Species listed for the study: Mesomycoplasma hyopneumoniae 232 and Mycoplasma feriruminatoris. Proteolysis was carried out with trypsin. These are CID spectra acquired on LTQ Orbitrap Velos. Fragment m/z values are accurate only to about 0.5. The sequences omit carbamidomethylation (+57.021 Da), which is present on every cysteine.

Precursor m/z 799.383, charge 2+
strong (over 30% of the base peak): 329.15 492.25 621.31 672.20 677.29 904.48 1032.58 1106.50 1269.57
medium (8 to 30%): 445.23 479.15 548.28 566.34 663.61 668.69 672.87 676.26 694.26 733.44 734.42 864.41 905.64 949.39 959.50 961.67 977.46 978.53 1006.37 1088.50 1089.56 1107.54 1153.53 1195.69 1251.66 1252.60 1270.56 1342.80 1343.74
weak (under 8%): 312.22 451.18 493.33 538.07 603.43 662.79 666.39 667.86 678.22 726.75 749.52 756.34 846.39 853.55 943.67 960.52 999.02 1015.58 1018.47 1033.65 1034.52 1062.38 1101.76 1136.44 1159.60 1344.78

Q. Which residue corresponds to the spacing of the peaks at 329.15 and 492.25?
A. Between the peaks lies a gap of 163.10, matching tyrosine (Y), for which the residue mass is 163.06.

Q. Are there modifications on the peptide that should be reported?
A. No, none to report.

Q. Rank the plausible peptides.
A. DETGYQLGLEYPGR
ID confidence: good, 90%

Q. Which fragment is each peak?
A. 492.25 = y4, 904.48 = y8, 621.31 = y5, 1269.57 = b11, 1032.58 = y9, 329.15 = y3, 1106.50 = b10, 677.29 = y12++ or b6-NH3, 734.42 = y6, 1252.60 = y11, 977.46 = b9, 1088.50 = b10-H2O, 694.26 = b6, 1107.54 = b10 isotope, 905.64 = y8 isotope, 1089.56 = b10-H2O isotope, 864.41 = b8, 1270.56 = b11 isotope, 566.34 = b5, 1195.69 = y10, 959.50 = b9-H2O, 676.26 = b6-H2O, 548.28 = b5-H2O, 978.53 = b9 isotope, 666.39 = a6, 846.39 = b8-H2O, 1033.65 = y9 isotope, 493.33 = y4 isotope, 603.43 = y5-H2O, 312.22 = y3-NH3, 1015.58 = y9-NH3

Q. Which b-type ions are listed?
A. b5, b6, b8, b9, b10 and b11.